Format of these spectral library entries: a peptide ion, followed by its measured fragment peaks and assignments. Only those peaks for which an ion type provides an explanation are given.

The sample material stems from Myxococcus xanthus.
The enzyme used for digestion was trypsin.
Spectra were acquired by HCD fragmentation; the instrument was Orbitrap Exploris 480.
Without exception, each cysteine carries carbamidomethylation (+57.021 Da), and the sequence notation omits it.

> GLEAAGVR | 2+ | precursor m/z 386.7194
602.324 100 y6; 473.283 77 y5; 402.245 40 y4; 331.209 32 y3
584.317 15 y6-H2O; 274.188 13 y2; 377.713 12 prec-H2O 2+; 300.156 12 b3
257.164 9 y2-NH3
Assignment confidence: 98%

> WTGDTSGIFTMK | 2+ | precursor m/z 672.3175
1056.504 100 y10; 1157.553 58 y11; 526.271 33 y4; 884.455 28 y8
783.410 28 y7; 696.375 26 y6; 260.140 24 a2; 288.134 22 b2
379.202 19 y3; 999.483 15 y9; 278.154 14 y2; 663.808 10 prec-NH3 2+
663.311 8 prec-H2O 2+; 1038.491 7 y10-H2O
Assignment confidence: 99%

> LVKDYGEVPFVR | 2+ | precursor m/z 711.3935
605.317 100 y10 2+; 1081.530 82 y9; 966.503 55 y8; 803.443 44 y7
518.312 32 y4; 1209.626 30 y10; 617.377 15 y5; 456.283 13 b4
654.848 13 y11 2+; 746.414 8 y6; 596.800 8 y10-NH3 2+; 904.471 7 b8
Assignment confidence: 99%

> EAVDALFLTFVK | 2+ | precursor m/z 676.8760
754.451 100 y6; 1053.601 96 y9; 867.536 77 y7; 397.174 60 b4-H2O
938.573 49 y8; 607.382 41 y5; 1152.658 39 y10; 468.207 38 b5-H2O
494.297 36 y4; 286.139 28 internal AVD; 393.246 25 y3; 282.145 22 b3-H2O
300.155 14 b3; 486.221 9 b5; 581.293 8 b6-H2O
Assignment confidence: 99%

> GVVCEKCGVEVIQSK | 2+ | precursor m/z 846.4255
362.203 100 y3; 718.848 100 y12 2+; 1019.519 98 y9; 768.382 98 y13 2+
475.288 78 y4; 1217.565 67 b11; 1147.615 62 y10; 1330.652 60 b12
859.488 54 y8; 1436.690 53 y12; 345.177 49 y3-NH3; 1118.497 46 b10
344.193 45 y3-H2O; 1276.655 43 y11; 837.917 42 prec-NH3 2+; 256.166 40 b3
833.364 38 b7; 837.420 36 prec-H2O 2+; 559.751 36 b10 2+; 703.403 36 y6
989.457 36 b9; 545.239 32 b5; 673.332 28 b6; 1458.709 28 b13
609.287 26 b11 2+; 290.081 24 internal CE; 418.175 24 internal CEK; 517.244 18 a5
416.196 18 b4; 446.169 17 internal CGVE; 389.149 13 internal VCE; 260.106 12 internal VC
710.341 12 y12-NH3 2+; 890.388 10 b8; 317.128 10 internal CGV; 1535.746 9 y13
1302.647 9 a12; 1419.662 8 y12-NH3; 665.826 8 b12 2+; 1002.493 8 y9-NH3
1545.742 7 b14; 638.831 7 y11 2+; 773.381 7 b14 2+; 388.202 7 a4
Assignment confidence: 99%